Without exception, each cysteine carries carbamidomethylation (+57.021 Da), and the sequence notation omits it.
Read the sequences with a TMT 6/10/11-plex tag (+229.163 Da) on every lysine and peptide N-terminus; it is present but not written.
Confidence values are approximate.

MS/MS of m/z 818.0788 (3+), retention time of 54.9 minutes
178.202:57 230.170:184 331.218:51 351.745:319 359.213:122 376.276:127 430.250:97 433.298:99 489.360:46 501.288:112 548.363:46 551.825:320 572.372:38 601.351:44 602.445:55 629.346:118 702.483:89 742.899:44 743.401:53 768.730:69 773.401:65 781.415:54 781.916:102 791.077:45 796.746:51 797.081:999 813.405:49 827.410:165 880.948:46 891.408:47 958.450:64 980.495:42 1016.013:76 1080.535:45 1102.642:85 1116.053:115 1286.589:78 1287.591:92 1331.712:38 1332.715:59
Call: EAAQM(ox)DMVNDGVEDLRGK
Est. probability: 0.99
Elemental formula: C95[13C]8H172N26[15N]2O36S2 | Explained intensity: 56% | Backbone bonds with an ion: 10 of 17 | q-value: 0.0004 | Protein: Glutathione S-transferase P 1 (Gstp1, P19157) | Measured neutral mass: 2451.215 Da | Order taken from the database: M5-D6, M7-V8, N9-D10, G11-D14, L15-R16
Peak assignments: 230.170 is whole tag | 331.218 is a1+ | 351.745 is y4++ | 359.213 is b1+ | 376.276 is y1+ | 430.250 is b2+ | 433.298 is y2+ | 501.288 is b3+ | 551.825 is y8++ | 572.372 is y3-NH3+ | 601.351 is a4+ | 629.346 is b4+ | 702.483 is y4+ | 781.415 is y12++ | 796.746 is precursor-CH4SO+++ | 827.410 is b6-CH4SO+ | 891.408 is b6+ | 958.450 is b7-CH4SO+ | 1102.642 is y8+ | 1286.589 is b10-CH4SO+ | 1287.591 is b10-CH4SO+ isotope | 1331.712 is y10+ | 1332.715 is y10+ isotope

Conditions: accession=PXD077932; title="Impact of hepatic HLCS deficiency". Sample from Mus musculus. Sample conditions: run type: fraction series; material: liver; genotype: Hlcs floxed; time: 24 h fasted; tmt mix: eGFP-injected control and iCre-injected Hlcs liver knockout; fraction: 23. The proteins had been digested by trypsin. The fragmentation method was HCD, and the measurements were made on Orbitrap Fusion Lumos.